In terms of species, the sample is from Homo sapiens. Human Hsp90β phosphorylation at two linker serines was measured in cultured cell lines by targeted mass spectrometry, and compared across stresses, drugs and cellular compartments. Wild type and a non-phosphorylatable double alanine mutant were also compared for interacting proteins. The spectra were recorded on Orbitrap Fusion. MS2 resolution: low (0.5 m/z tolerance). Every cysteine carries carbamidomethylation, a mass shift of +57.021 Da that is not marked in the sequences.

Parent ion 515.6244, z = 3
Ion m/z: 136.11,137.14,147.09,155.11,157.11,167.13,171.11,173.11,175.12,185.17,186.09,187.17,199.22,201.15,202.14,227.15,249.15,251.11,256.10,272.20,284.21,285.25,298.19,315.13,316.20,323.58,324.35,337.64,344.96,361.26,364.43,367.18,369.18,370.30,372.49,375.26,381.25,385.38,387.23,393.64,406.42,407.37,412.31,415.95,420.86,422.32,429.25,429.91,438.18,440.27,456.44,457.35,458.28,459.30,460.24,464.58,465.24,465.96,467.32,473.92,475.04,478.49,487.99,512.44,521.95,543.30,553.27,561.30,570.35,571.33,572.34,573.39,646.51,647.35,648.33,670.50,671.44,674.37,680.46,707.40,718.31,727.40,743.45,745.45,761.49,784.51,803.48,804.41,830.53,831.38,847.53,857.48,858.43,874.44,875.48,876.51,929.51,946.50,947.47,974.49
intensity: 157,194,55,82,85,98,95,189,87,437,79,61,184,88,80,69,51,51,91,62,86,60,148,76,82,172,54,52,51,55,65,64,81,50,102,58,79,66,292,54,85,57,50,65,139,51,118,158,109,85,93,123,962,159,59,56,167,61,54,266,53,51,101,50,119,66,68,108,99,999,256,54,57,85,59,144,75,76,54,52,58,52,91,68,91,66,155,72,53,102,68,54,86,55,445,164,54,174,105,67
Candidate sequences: {"K[Label:13C(6)15N(2)]R[Label:13C(6)15N(4)]EELSNVLAAMR[Label:13C(6)15N(4)]": 0.99}
Mods: a heavy SILAC label on K1, a heavy SILAC label on R2 and a heavy SILAC label on R13 | Formula: C45[13C]18H113N11[15N]10O20S | Calculated mass: 1543.8499 Da | Bond coverage: 9 of 12 | Organism: Homo sapiens | Precursor neutral mass: 1543.851 Da
What each peak is: 571.33 y5, 458.28 y4, 875.48 b7, 185.17 y1, 387.23 y3, 572.34 y5 M+1, 876.51 b7 M+1, 459.30 y4 M+1, 298.19 y2-H2O, 670.50 y6, 429.25 b7-H2O++, 438.18 b7++, 561.30 b4, 487.99 b8++, 167.13 y1-H2O, 743.45 b6-H2O, 761.49 b6, 440.27 y4-H2O, 316.20 y2, 369.18 y3-H2O, 674.37 b5, 671.44 y6 M+1, 974.49 b8, 543.30 b4-H2O, 784.51 y7, 857.48 b7-H2O